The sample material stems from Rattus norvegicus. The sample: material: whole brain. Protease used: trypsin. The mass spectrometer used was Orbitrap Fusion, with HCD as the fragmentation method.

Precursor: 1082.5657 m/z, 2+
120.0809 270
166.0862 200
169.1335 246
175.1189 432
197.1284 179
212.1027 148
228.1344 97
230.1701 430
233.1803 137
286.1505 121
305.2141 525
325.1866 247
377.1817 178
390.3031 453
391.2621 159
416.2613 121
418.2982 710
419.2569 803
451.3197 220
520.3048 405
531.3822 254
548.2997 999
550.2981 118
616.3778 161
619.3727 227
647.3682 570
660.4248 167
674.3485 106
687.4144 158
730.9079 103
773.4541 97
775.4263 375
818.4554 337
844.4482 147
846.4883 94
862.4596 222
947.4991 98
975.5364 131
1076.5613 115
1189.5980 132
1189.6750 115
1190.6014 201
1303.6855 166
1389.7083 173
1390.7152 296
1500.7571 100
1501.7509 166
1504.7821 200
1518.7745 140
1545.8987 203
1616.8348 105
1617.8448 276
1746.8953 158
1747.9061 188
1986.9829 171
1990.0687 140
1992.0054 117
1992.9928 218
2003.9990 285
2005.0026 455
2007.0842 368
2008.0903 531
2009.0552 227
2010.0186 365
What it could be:
- (tmtpro)-NEVQSLNQEMASLLQR, 99%
Modified residues: a TMTpro tag on the N-terminus; Molecular formula: C84[13C]7H155N25[15N]2O31S; Calculated monoisotopic mass: 2163.1279 Da; Precursor error: -5.1 ppm; Share of listed intensity explained: 42%; Bonds covered: 12 of 15; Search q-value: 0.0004; Organism: Rattus norvegicus; Neutral mass: 2163.117 Da
Peak labels:
y1 +R 175.1189
y3 +LQ 416.2613
y5 +SL 616.3778
y6 +A 687.4144
y7 +M 818.4554
y8 +E 947.4991
y10 +NQ 1189.5980
y12 +SL 1389.7083
y14 +VQ 1616.8348
b1 +(tmtpro)-N 419.2569
b2 +E 548.2997
b3 +V 647.3682
b4 +Q 775.4263
b5 +S 862.4596
b6 +L 975.5364
y2-NH3 286.1505
y13-NH3 1500.7571
b5-H2O 844.4482
a1 391.2621
a2 520.3048
a3 619.3727
cleaved tag 305.2141
y13-NH3 isotope 1501.7509